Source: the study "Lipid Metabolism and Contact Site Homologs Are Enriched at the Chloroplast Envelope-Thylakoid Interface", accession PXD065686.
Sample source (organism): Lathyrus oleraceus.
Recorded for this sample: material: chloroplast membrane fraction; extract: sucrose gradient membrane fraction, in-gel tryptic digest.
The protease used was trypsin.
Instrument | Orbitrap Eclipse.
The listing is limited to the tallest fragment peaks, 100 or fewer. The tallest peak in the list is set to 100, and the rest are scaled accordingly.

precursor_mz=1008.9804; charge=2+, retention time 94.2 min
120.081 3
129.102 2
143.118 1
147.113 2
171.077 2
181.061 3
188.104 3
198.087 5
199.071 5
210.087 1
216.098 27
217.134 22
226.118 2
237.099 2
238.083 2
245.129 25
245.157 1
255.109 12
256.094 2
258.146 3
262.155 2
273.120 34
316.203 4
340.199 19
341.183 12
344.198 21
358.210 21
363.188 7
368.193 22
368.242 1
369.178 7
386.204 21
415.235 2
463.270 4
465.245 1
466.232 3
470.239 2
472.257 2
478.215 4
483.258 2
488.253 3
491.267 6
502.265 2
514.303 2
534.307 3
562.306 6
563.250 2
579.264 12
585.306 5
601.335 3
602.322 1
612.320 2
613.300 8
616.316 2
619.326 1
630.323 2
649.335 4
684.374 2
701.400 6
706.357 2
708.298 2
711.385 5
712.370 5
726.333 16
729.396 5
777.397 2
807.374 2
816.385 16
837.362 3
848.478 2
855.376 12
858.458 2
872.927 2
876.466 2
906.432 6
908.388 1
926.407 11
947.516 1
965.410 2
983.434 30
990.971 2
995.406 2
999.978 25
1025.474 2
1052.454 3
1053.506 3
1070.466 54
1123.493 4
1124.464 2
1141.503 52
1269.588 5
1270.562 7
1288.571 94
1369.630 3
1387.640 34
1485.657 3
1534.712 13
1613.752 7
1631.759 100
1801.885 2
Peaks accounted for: 1631.76 is y15; 1288.57 is y12; 1070.47 is y10; 1141.50 is y11; 1387.64 is y13; 273.12 is b3; 983.43 is y9; 216.10 is b2; 245.13 is internal PF; 999.98 is p-H2O++; 217.13 is internal PF-CO; 368.19 is b4-H2O; 344.20 is internal PFV; 358.21 is a4; 386.20 is b4; 816.39 is y15++; 726.33 is y6; 1534.71 is y14; 255.11 is b3-H2O; 855.38 is y7; 579.26 is y5; 926.41 is y8; 613.30 is b6-NH3; 363.19 is y3; 369.18 is b4-NH3; 1613.75 is y15-H2O; 1270.56 is y12-H2O; 562.31 is internal PFVFA; 491.27 is internal PFVF; 701.40 is a7; 199.07 is b2-NH3; 729.40 is b7; 712.37 is b7-NH3; 198.09 is b2-H2O; 711.39 is b7-H2O; 478.22 is y4; 1123.49 is y11-H2O; 649.34 is internal PFVFAS; 1052.45 is y10-H2O; 1369.63 is y13-H2O; 466.23 is b5-NH3; 120.08 is Imm-F; 258.15 is y2-H2O; 837.36 is y7-H2O; 188.10 is a2; 612.32 is b6-H2O; 147.11 is y1; 807.37 is y15-H2O++; 872.93 is y16++; 630.32 is b6; 876.47 is b8; 129.10 is y1-H2O; 415.24 is internal GLPF; 858.46 is b8-H2O; 256.09 is b3-NH3; 483.26 is b5; 465.25 is b5-H2O
Peptide matches:
  QSGLPFVFASGAEFTDSEK (0.99)
Mods: none
Molecular formula: C91H133N21O31
Precursor error: -0.7 ppm
Bonds covered: 16 of 18
Protein match: ATP-dependent zinc metalloprotease FTSH 12 (KIW84_044279, A0A9D4XHG0)
Protein positions: 531-549